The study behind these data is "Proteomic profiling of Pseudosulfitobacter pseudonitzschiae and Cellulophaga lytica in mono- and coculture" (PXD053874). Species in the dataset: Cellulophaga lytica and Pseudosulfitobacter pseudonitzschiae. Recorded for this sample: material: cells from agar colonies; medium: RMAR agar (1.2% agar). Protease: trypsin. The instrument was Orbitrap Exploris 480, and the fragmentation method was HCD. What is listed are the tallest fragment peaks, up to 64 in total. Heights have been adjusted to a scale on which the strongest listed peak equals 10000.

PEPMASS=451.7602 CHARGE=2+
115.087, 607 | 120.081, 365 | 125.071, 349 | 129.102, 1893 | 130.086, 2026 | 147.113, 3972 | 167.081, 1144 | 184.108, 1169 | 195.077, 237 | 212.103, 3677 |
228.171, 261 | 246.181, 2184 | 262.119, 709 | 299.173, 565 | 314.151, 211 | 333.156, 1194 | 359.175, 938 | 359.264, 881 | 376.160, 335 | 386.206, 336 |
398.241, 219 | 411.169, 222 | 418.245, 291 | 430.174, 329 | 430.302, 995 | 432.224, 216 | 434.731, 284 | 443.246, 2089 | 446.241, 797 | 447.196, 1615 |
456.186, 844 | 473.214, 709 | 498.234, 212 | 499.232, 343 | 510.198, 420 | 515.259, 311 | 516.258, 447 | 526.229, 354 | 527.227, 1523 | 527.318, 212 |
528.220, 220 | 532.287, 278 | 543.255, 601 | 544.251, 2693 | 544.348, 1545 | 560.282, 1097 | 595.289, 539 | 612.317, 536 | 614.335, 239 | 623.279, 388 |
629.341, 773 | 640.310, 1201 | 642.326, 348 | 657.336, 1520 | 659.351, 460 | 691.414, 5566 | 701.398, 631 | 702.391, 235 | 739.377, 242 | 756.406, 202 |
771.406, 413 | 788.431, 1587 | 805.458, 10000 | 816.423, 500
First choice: PNFNALVK, 99%
Mods: none
Calculated monoisotopic mass: 901.5022 Da
Precursor mass error: +4.1 ppm
Cleavages seen: 7 of 7
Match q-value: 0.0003
Source protein: Uncharacterized protein (Celly_2575, F0RIP8)
Position in protein: 64-71
Protein's organism: Cellulophaga lytica
Observed mass: 901.506 Da
Residues whose order the peaks leave open: none
Fragment annotation: 805.458: y7, 691.414: y6, 147.113: y1, 212.103: b2, 544.251: b5, 246.181: y2, 443.246: parent-NH3^2, 130.086: y1-NH3, 129.102: y1-H2O, 447.196: internal NFNA, 788.431: y7-NH3, 544.348: y5, 527.227: b5-NH3, 657.336: b6, 640.310: b6-NH3, 333.156: internal FNA, 184.108: a2, 430.302: y4, 359.175: b3, 359.264: y3, 456.186: b4-NH3, 446.241: internal FNAL, 629.341: a6, 262.119: internal NF, 473.214: b4, 299.173: internal NAL, 516.258: a5, 120.081: Imm-F, 376.160: internal NFN, 228.171: y2-H2O, 739.377: b7-NH3, 195.077: b2-NH3, 398.241: internal NALV, 527.318: y5-NH3, 756.406: b7